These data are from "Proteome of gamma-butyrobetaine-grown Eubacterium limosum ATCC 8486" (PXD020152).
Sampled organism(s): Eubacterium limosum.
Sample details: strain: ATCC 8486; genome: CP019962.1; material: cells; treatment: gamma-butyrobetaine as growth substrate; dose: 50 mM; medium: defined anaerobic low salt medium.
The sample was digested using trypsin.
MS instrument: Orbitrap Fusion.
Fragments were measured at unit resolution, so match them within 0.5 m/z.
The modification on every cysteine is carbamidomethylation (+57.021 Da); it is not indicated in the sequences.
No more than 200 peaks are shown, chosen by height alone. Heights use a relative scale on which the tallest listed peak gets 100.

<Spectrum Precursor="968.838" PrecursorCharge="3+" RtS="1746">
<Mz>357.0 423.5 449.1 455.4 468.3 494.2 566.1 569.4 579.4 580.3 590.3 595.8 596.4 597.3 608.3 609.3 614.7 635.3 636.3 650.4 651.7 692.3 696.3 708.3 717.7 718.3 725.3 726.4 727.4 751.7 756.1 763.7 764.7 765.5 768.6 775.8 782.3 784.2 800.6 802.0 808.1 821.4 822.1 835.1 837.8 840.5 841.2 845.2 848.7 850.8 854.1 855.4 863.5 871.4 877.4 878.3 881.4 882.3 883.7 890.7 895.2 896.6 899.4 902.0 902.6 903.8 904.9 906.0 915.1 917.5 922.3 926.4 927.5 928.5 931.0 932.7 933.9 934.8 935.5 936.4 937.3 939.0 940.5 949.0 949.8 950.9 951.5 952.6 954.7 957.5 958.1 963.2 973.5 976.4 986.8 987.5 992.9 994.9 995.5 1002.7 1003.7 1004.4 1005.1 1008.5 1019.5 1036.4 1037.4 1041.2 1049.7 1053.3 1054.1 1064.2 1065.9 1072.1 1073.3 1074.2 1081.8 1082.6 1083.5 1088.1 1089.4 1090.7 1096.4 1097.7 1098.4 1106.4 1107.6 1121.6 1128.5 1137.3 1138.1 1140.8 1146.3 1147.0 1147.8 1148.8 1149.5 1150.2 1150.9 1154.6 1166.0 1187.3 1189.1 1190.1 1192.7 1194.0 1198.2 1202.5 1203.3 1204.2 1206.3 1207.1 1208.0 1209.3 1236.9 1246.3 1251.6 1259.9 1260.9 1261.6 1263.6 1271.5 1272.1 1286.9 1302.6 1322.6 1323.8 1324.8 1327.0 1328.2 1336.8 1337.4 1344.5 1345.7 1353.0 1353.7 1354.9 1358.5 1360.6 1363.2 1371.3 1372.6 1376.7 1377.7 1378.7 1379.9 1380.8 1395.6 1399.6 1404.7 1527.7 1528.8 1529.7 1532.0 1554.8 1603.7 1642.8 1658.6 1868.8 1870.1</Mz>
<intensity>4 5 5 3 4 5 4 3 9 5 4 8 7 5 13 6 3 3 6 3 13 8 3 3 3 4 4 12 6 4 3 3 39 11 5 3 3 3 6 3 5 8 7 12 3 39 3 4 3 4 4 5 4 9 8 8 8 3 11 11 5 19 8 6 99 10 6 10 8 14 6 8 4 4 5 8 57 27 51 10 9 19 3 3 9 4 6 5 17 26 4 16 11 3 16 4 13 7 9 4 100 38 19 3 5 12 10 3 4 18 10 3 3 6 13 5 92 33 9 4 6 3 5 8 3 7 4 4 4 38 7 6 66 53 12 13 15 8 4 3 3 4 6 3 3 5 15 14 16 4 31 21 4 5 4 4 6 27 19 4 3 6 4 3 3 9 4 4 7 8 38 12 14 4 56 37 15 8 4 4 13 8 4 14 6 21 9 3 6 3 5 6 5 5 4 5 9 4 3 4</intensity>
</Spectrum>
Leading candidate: TVGENIEGVHNLNPEVIRPVENPYSK
Probability: 0.99
Other contenders: nothing close
Mods: none
Formula: C127H202N36O42
Bonds covered: 14 of 25
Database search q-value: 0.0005
Precursor neutral mass: 2903.492 Da
Residues the ladder does not order: T1-V2, G3-E4, N5-I6, N11-L12, P14-E15, V16-R18, P19-E21, P23-S25
Matched peaks:
494.2 → y4
608.3 → y5
609.3 → y5 isotope
726.4 → b7-NH3
727.4 → b7-NH3 isotope
764.7 → y13(2+) or y20(3+)
821.4 → y14(2+)
840.5 → y22(3+)
899.4 → b9
963.2 → prec-H2O(3+)
986.8 → b18(2+)
1003.7 → y17(2+)
1036.4 → b10
1053.3 → y18(2+)
1081.8 → y19(2+)
1137.3 → y20-H2O(2+)
1146.3 → y20(2+)
1149.5 → b21(2+)
1202.5 → y10 or y21(2+)
1206.3 → b22(2+)
1259.9 → y22(2+)
1263.6 → b12
1353.0 → y24(2+)
1377.7 → b13
1378.7 → b13 isotope
1379.9 → b25(2+)
1527.7 → y13
1603.7 → b15